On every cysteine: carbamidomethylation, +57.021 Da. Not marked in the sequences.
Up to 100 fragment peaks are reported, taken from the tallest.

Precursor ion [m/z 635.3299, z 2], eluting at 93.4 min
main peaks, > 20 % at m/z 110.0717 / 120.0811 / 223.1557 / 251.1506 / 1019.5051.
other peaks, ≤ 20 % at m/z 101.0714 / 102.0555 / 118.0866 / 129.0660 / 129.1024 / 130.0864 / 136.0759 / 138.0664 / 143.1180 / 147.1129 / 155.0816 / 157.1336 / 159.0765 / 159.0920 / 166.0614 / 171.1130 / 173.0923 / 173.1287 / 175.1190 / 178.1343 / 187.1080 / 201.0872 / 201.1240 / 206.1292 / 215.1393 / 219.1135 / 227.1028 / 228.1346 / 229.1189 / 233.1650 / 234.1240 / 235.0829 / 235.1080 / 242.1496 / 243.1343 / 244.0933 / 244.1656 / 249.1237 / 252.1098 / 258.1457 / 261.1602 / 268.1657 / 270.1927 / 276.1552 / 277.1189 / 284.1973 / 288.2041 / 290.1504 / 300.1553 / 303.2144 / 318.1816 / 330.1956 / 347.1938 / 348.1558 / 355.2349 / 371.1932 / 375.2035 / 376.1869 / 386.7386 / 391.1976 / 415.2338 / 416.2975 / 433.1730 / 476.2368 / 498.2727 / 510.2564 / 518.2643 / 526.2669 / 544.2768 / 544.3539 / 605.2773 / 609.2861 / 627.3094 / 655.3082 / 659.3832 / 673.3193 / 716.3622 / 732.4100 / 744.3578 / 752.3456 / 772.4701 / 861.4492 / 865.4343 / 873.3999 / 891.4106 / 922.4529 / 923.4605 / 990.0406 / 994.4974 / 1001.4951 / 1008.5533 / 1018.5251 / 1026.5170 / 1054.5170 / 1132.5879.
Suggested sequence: HLPGLFEEAEK (confidence 99%)
Modifications: none | Chemical formula: C58H88N14O18 | Theoretical neutral mass: 1268.6401 Da | Error: +4.0 ppm | Share of listed intensity explained: 67% | Bond coverage: 10 of 10 | Observed mass: 1268.645 Da | Order not fixed by the main ion series: none
Ion assignments:
* 147.11 = y1
* 276.16 = y2
* 347.19 = y3
* 476.24 = y4
* 605.28 = y5
* 752.35 = y6
* 865.43 = y7
* 922.45 = y8
* 1019.51 = y9
* 510.26 = y9²⁺
* 1132.59 = y10
* 251.15 = b2
* 923.46 = b8
* 994.50 = b9
* 129.10 = y1-H2O
* 130.09 = y1-NH3
* 258.15 = y2-H2O
* 1001.50 = y9-H2O
* 330.20 = b3-H2O
* 223.16 = a2
* 143.12 = internal GL-CO
* 155.08 = internal PG
* 171.11 = internal GL
* 173.09 = internal EA-CO
* 201.09 = internal EA
* 233.17 = internal LF-CO
* 249.12 = internal FE-CO
* 261.16 = internal LF
* 268.17 = internal LPG
* 277.12 = internal FE
* 318.18 = internal GLF
* 415.23 = internal PGLF
* 544.28 = internal PGLFE
* 673.32 = internal PGLFEE
* 102.06 = imm E
* 110.07 = imm H
* 120.08 = imm F

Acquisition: Taxonomy: Homo sapiens. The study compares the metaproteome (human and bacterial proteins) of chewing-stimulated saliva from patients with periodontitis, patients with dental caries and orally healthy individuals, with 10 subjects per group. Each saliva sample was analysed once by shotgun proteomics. Sample details: material: stimulated saliva; extract: LysC and trypsin digest; method: nano-LC C18 reversed phase, Q Exactive HF, top12 DDA HCD. The spectra were recorded with HCD fragmentation.